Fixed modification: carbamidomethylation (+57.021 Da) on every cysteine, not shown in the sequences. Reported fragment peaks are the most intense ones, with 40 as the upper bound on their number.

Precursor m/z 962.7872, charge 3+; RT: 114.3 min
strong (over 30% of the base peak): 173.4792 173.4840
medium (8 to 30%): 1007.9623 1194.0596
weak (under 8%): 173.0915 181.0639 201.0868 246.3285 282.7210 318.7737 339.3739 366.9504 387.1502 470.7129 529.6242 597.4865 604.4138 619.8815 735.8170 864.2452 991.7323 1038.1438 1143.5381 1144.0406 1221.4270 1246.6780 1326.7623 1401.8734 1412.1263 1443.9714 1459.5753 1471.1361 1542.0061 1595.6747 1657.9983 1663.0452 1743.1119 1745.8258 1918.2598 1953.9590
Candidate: AEADLTGLTPGHPYPWEEDFDLLGDK
Certainty: 60%
Alternative assignments: something unlisted, probability 40%
Matched peaks: 1007.96 is y17++, 1194.06 is y21++, 1144.04 is y20++ 13C, 387.15 is b4, 173.09 is a2, 1143.54 is y20++, 201.09 is b2

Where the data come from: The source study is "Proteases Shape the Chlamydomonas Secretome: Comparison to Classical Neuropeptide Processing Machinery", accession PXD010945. Derived from Chlamydomonas reinhardtii. The sample: material: soluble secretome of mating gametes; extract: SDS-PAGE gel slice, tryptic digest. Digest: trypsin. Acquisition: HCD on Orbitrap Fusion.